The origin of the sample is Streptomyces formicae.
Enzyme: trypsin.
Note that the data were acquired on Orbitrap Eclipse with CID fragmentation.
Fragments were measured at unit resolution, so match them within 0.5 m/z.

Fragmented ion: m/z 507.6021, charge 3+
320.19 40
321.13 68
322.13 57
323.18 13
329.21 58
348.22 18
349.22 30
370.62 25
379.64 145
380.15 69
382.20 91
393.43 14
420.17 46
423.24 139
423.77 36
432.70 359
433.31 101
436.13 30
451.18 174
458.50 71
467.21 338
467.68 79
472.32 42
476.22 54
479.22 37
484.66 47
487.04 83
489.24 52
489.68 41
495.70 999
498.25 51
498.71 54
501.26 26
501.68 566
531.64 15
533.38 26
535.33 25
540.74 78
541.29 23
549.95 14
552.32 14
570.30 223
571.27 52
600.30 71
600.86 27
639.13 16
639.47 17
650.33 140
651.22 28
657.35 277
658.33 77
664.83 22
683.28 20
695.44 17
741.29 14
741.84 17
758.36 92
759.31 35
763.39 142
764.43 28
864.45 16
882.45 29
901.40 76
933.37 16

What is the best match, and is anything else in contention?
(+304.21)-TEDLTSFTFR
Estimated probability: 99%

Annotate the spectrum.
329.21: y5++, 379.64: y6++, 382.20: b4++, 423.24: y3, 432.70: b5++, 467.21: b6-H2O++, 476.22: b6++, 501.68: precursor-H2O+++, 535.33: b2, 570.30: y4, 571.27: y4 13C, 600.30: b8++, 650.33: b3, 651.22: b3 13C, 657.35: y5, 658.33: y5 13C, 758.36: y6, 759.31: y6 13C, 763.39: b4, 764.43: b4 13C, 864.45: b5

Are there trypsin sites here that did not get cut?
None were missed.